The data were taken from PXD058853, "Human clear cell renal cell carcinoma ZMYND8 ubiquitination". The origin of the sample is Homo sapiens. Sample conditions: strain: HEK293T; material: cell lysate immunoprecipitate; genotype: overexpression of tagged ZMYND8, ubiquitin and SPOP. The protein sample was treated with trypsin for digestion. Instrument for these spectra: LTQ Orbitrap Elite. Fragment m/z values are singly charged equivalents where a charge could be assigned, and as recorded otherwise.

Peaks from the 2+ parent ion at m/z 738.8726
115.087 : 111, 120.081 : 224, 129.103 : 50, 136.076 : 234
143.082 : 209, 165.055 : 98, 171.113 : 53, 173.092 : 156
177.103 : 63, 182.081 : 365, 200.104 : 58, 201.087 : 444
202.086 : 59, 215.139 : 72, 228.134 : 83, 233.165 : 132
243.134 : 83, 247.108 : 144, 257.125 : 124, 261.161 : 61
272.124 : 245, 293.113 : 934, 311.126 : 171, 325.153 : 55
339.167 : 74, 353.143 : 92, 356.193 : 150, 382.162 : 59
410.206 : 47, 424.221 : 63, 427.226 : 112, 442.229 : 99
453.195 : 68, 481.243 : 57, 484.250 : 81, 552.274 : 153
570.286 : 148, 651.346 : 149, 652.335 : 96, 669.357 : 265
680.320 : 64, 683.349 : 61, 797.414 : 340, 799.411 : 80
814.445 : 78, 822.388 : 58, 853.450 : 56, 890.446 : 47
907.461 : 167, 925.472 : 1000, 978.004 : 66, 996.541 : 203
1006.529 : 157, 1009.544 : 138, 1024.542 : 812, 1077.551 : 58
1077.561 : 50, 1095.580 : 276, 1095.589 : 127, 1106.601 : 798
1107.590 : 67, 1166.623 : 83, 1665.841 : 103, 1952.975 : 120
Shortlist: {"ELAQQVQQVAAEY": "secure"}
PTMs: none
Backbone bonds with an ion: 10 of 12
Protein: Probable ATP-dependent RNA helicase DDX5 (DDX5, P17844)
Position in protein: 178-190
Taxon: Homo sapiens
Precursor neutral mass: 1475.731 Da
Specificity: one end was not made by the enzyme
Fragment assignments: 115.087 int(AA-CO), 136.076 immonium Y, 143.082 int(AA), 171.113 int(VA), 173.092 int(AE-CO), 182.081 y1, 200.104 int(AQ), 201.087 int(AE), 215.139 a2, 228.134 int(QV), 243.134 b2, 257.125 int(QQ), 272.124 int(AAE), 293.113 y2-H2O, 311.126 y2, 356.193 int(QQV), 382.162 y3, 424.221 b4-H2O, 442.229 b4, 453.195 y4, 484.250 int(QQVQ), 552.274 y5, 570.286 b5, 651.346 b6-H2O, 652.335 b6-NH3, 669.357 b6, 680.320 y6, 797.414 b7, 907.461 y8, 925.472 b8, 996.541 a9, 1006.529 b9-H2O, 1024.542 b9, 1077.561 b10-H2O, 1095.580 b10, 1166.623 b11